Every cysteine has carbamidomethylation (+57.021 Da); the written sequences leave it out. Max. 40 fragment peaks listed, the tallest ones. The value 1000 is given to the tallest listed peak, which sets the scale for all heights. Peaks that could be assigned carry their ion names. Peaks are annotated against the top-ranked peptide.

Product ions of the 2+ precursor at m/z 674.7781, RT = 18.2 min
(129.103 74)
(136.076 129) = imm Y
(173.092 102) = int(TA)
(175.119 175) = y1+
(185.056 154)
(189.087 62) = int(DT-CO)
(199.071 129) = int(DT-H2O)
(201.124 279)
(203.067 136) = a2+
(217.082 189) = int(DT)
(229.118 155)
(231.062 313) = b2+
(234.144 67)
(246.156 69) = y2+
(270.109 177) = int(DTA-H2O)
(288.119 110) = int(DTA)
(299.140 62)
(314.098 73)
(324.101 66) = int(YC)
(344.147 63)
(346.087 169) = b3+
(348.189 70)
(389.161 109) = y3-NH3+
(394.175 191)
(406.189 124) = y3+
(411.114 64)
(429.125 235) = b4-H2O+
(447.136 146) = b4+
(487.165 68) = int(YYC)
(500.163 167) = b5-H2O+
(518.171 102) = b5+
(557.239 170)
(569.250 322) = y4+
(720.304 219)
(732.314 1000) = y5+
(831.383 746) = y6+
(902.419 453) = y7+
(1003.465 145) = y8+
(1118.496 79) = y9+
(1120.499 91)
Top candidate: [+27.9949]-SDDTAVYYCAR
Conf.: moderate, 75%
Alternative assignments: S[+27.9949]DDTAVYYCAR, very low, 15%
Measured neutral mass: 1347.542 Da

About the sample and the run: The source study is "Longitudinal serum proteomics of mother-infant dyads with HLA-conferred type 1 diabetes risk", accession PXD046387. The sample originates from Homo sapiens. Serum diluted in 8 M urea, reduced (DTT), alkylated (IAA), trypsin digested, SepPak desalted; 500 ng on EASY-nLC 1200 with 40 cm C18 column, Q Exactive HF, data-dependent top-15 HCD. Conditions of this sample: material: cord blood serum; clinical group: HLA-conferred type 1 diabetes risk; time: birth. Proteins were digested with trypsin. MS2 spectra: HCD, acquired on Q Exactive HF.